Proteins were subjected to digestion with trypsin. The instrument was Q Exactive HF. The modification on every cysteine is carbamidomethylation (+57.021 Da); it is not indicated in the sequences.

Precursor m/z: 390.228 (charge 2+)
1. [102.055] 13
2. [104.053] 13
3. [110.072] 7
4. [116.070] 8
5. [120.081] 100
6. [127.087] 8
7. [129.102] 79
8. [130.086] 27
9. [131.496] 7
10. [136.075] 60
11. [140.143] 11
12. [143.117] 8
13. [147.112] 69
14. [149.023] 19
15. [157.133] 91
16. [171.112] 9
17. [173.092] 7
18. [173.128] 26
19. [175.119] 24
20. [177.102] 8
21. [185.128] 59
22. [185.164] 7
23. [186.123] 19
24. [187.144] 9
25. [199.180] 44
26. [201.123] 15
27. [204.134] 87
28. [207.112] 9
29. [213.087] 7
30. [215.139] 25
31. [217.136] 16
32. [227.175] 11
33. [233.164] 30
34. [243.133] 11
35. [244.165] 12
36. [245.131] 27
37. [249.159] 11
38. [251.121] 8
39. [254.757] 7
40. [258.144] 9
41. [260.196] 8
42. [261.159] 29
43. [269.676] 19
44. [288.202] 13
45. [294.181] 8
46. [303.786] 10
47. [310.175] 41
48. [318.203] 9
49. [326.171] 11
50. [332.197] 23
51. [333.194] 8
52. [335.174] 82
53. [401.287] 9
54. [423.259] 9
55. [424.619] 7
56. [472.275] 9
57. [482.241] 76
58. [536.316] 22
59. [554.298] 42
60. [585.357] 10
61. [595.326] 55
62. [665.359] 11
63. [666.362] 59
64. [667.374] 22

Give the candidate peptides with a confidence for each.
1. LAIFMGK, 0.99

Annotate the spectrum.
104.053 = imm M | 120.081 = imm F | 129.102 = y1-H2O | 130.086 = y1-NH3 | 147.112 = y1 | 157.133 = a2 | 185.128 = b2 | 186.123 = y2-H2O | 204.134 = y2 | 233.164 = internal-IF-CO | 261.159 = internal-IF | 332.197 = internal-AIF | 335.174 = y3 | 482.241 = y4 | 595.326 = y5 | 666.362 = y6